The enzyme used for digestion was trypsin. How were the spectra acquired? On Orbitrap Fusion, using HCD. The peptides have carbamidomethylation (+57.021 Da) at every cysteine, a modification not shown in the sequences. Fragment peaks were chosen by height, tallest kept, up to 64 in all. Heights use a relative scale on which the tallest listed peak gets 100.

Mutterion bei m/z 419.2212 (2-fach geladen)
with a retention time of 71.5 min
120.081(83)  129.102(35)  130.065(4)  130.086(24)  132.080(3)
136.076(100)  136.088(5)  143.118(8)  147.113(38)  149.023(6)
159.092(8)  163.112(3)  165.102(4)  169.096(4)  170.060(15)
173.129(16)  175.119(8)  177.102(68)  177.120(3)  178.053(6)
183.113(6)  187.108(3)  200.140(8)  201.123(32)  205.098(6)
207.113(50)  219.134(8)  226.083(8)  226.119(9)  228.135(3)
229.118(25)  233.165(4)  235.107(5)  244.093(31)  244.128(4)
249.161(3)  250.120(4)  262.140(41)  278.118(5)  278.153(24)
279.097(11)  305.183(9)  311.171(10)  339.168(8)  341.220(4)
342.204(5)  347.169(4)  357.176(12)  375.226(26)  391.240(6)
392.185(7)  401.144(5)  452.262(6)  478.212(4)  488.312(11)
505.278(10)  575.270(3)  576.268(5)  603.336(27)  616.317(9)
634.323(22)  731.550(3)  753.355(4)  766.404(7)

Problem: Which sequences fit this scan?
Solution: {"AYDLLDK": "99%"}

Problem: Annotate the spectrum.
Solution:
y1+: 147.11
y2+: 262.14
y3+: 375.23
y4+: 488.31
y5+: 603.34
y6+: 766.40
b2+: 235.11
y1-H2O+: 129.10
y1-NH3+: 130.09
y2-H2O+: 244.13
a2+: 207.11
int. DLL: 342.20
int. YDL: 392.19
imm Y: 136.08

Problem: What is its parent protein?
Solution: HEAT repeat-containing protein 1 (HEATR1, Q9H583), residues 1584 to 1590; number of other genes with the same peptide: 1.

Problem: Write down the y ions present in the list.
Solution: y1, y2, y3, y4, y5 and y6.

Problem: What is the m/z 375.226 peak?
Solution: The m/z 375.226 peak is y3+, meaning the last 3 residues (LDK), charge 1+.

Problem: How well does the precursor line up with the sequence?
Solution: Theory gives m/z 419.2213; the error is then -0.2 ppm.